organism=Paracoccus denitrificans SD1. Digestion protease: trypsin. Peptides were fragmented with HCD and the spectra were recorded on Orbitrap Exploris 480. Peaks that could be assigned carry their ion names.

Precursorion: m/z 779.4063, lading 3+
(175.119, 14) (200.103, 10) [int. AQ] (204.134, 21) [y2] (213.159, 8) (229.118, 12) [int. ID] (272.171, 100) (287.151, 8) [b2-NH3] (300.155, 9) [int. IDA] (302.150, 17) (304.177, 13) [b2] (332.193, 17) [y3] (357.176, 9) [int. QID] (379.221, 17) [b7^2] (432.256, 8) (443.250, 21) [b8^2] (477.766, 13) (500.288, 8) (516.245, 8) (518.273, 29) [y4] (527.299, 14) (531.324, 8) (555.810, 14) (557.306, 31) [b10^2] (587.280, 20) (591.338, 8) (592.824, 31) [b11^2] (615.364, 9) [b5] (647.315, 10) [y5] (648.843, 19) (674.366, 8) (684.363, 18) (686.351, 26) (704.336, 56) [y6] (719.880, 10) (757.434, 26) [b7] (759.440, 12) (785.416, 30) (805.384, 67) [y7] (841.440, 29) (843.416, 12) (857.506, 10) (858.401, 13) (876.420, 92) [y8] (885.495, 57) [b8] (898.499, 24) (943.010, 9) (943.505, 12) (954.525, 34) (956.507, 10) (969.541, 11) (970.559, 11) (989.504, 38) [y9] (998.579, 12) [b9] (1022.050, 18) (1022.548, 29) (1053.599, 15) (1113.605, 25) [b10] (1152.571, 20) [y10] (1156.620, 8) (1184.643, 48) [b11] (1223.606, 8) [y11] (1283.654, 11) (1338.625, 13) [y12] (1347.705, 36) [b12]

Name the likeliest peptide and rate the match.
FRPLTAAQIDAYLATGEWQGK
Match confidence: 0.99

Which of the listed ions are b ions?
b2, b5, b7, b8, b9, b10, b11 and b12.

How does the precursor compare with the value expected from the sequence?
Referenced to the computed m/z of 779.4060, the error is +0.4 ppm.

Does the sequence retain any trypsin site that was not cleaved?
Zero missed sites.

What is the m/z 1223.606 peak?
Ion y11 is the peak at m/z 1223.606: the last 11 residues (AYLATGEWQGK), charge 1+.